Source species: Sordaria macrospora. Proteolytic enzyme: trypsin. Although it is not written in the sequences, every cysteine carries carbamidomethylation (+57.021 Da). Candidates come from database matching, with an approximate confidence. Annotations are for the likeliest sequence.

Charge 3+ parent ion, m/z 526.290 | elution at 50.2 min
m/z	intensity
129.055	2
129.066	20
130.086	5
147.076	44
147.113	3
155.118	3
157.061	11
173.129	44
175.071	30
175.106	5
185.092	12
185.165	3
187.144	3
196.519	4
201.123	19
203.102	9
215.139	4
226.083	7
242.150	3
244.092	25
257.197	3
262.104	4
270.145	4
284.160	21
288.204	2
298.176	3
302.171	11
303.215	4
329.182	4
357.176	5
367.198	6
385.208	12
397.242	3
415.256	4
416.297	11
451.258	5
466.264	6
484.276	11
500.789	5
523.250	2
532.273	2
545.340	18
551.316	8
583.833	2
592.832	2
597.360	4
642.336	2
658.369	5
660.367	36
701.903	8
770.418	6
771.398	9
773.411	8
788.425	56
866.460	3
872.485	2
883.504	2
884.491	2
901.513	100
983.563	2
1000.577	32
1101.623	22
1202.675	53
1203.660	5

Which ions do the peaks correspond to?
y1 +K 147.113; y2 +R 303.215; y3 +L 416.297; y4 +E 545.340; y5 +D 660.367; y6 +Q 788.425; y7 +L 901.513; y7^2 451.258; y8 +V 1000.577; y8^2 500.789; y9 +T 1101.623; y9^2 551.316; y10 +T 1202.675; y12^2 +SI 701.903; b2 +SS 175.071; b3 +S 262.104; y1-NH3 130.086; y6-H2O 770.418; y6-NH3 771.398; y7-H2O 883.504; y7-NH3 884.491; y10-H2O^2 592.832; b2-H2O 157.061; b3-H2O 244.092; b4-H2O 357.176; a2 147.076; int SI-CO 173.129; int TT-CO 175.106; int TT-H2O 185.092; int IT-CO 187.144; int SI 201.123; int TT 203.102; int IT 215.139; int LQ 242.150; int SIT-H2O 284.160; int SIT 302.171; int ITTV 415.256

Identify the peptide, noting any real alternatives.
SSSITTVLQDELRK (confident, 99%)

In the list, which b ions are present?
b2 and b3.

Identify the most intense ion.
That's y7 at m/z 901.513, in other words the last 7 residues (LQDELRK), charge 1+.

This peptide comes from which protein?
Uncharacterized protein (SMACR_12719, A0A8S8ZET2), residues 55 to 68.